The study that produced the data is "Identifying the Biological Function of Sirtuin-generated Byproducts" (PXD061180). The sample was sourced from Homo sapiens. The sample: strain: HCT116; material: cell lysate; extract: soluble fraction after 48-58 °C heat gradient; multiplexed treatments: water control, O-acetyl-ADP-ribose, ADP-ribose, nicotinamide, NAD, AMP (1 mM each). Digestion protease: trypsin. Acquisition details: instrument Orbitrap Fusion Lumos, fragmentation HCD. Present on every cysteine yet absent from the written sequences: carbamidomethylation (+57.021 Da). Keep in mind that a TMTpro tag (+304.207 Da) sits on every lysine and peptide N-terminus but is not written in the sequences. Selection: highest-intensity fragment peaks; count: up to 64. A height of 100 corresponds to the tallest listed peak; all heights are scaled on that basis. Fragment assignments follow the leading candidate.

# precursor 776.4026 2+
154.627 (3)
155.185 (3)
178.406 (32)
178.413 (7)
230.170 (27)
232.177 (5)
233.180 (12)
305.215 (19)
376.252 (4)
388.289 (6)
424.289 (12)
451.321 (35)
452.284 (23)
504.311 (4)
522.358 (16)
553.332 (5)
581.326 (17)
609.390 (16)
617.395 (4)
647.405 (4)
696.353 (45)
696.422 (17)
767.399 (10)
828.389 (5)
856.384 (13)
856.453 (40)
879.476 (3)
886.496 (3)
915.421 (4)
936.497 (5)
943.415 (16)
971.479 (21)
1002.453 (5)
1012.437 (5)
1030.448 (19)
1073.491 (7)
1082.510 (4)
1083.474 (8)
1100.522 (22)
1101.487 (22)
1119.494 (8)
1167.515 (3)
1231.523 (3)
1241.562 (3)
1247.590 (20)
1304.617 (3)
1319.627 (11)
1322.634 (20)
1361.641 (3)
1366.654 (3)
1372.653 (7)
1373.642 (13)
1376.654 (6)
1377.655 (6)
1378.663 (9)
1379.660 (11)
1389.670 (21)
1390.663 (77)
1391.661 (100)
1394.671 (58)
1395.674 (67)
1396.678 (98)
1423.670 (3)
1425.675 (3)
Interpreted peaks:
ion	m/z
y1+	451.32
y2+	522.36
y3+	609.39
y4+	696.42
y5+	856.45
y6+	971.48
y7+	1100.52
b1+	452.28
b2+	581.33
b3+	696.35
b4+	856.38
b5+	943.42
b6+	1030.45
b7+	1101.49
y7-H2O+	1082.51
b6-H2O+	1012.44
b7-H2O+	1083.47
a1+	424.29
a2+	553.33
a4+	828.39
a5+	915.42
a6+	1002.45
a7+	1073.49
prec-H2O++	767.40
cleaved tag	305.22
Match: FEDCSSAK
Match confidence: firm, 99%
Modified residues: only the fixed ones; Molecular formula: C54[13C]14H108N12[15N]4O22S; Calculated monoisotopic mass: 1550.7896 Da; Error: +0.7 ppm; Share of listed intensity explained: 37%; From protein: ATP-dependent RNA helicase DHX15 (DHX15, O43143); Position in protein: 223-230; Taxon: Homo sapiens; Precursor neutral mass: 1550.791 Da